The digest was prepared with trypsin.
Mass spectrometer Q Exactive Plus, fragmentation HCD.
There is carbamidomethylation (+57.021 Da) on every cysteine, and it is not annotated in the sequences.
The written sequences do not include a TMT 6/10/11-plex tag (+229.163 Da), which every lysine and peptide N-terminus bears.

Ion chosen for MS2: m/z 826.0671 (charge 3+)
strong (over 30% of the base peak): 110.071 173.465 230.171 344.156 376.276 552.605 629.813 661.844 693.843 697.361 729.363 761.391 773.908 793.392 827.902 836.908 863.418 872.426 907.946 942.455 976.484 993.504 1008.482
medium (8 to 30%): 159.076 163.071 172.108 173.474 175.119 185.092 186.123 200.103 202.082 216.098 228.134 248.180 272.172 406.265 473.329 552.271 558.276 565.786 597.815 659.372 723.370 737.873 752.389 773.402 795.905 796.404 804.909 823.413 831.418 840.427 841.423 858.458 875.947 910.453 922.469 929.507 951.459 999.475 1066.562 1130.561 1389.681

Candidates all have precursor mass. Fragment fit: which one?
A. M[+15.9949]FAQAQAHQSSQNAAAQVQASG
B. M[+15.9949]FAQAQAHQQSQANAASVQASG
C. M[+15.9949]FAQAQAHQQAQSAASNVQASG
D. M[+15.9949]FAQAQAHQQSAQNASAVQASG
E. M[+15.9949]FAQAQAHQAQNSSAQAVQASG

Answer: C

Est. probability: 99%
Peak labels: y2 +SG at 163.071 | b4 at 723.370 | b6 +AQ at 922.469 | b7 +A at 993.504 | b8 +H at 1130.561 | b8(2+) at 565.786 | b9(2+) +Q at 629.813 | b10(2+) +Q at 693.843 | b11(2+) +A at 729.363 | b12(2+) +Q at 793.392 | b13(2+) +S at 836.908 | b14(2+) +A at 872.426 | b15(2+) +A at 907.946 | b16(2+) +S at 951.459 | b17(2+) +N at 1008.482 | y3-H2O at 216.098 | y4-H2O at 344.156 | b4-CH4SO at 659.372 | b7-CH4SO at 929.507 | b7-NH3 at 976.484 | b8-CH4SO at 1066.562 | b13-H2O(2+) at 827.902 | b14-H2O(2+) at 863.418 | b16-H2O(2+) at 942.455 | b17-H2O(2+) at 999.475 | internal SA at 159.076 | internal AQ-CO at 172.108 | internal AQ at 200.103 | internal SN at 202.082 | internal VQ at 228.134 | imm(H) at 110.071 | tag ion at 230.171